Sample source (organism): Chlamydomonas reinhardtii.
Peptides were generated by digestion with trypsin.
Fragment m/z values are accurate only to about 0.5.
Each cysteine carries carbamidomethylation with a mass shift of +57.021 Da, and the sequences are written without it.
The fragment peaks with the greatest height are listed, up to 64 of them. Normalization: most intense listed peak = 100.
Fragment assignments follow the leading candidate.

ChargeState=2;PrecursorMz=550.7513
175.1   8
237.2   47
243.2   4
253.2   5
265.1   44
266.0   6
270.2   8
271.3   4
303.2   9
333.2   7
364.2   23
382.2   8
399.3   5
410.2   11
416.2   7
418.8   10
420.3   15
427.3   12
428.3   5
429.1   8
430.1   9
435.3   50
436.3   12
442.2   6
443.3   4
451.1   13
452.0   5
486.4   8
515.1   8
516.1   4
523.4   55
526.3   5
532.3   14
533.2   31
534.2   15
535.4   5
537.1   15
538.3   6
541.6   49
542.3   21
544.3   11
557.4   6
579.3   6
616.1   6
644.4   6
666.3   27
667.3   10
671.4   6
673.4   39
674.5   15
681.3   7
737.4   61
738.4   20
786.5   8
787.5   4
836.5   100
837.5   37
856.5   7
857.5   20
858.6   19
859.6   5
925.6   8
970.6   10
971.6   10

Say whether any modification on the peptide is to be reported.
Modifications to report: none.

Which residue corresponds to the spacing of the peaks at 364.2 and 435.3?
Gap 71.1: alanine (A), residue mass 71.0.

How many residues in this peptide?
10 residues.

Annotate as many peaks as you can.
mz,ion
175.1,y(1)
333.2,y(3)
420.3,y(4)
666.3,y(6)
737.4,y(7)
836.5,y(8)
418.8,y(8)^2
265.1,b(2)
364.2,b(3)
435.3,b(4)
681.3,b(6)
532.3,b(5)-18
237.2,a(2)
541.6,p-18^2
436.3,b(4) isotope
667.3,y(6) isotope
738.4,y(7) isotope
837.5,y(8) isotope

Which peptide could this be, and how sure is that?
{"TYVADMSSAR": 0.99}

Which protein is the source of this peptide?
EGF-like domain-containing protein (CHLRE_05g233450v5, A0A2K3DRS9), residues 281 to 290.

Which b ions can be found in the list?
b2, b3, b4 and b6.

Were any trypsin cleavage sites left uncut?
Zero missed sites.

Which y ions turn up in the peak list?
y1, y3, y4, y6, y7 and y8.